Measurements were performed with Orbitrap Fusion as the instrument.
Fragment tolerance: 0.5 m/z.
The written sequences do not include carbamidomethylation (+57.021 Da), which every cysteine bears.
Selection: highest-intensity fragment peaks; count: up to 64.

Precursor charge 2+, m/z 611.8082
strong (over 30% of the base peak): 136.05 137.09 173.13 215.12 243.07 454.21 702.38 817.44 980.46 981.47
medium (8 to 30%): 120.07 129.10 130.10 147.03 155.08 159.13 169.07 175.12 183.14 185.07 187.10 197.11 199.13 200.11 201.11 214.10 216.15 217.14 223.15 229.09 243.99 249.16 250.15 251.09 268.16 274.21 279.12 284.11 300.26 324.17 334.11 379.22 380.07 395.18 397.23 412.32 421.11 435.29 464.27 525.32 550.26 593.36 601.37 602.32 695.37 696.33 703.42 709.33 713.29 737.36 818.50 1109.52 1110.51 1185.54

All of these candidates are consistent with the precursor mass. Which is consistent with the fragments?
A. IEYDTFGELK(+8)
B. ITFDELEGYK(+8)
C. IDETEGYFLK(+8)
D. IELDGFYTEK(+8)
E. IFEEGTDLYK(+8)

Choice A (IEYDTFGELK(+8)). Looking at matched b and y ions, we get 10 for A, 3 for B, 4 for C, 6 for D and 3 for E.

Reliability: secure, 99%
Matched peaks:
120.07  immonium F
136.05  immonium Y
155.08  y1
215.12  a2
243.07  b2
250.15  y2-H2O
268.16  y2
379.22  y3-H2O
397.23  y3
454.21  y4
601.37  y5
602.32  y5 13C
702.38  y6
703.42  y6 13C
817.44  y7
818.50  y7 13C
980.46  y8
981.47  y8 13C
1109.52  y9
1110.51  y9 13C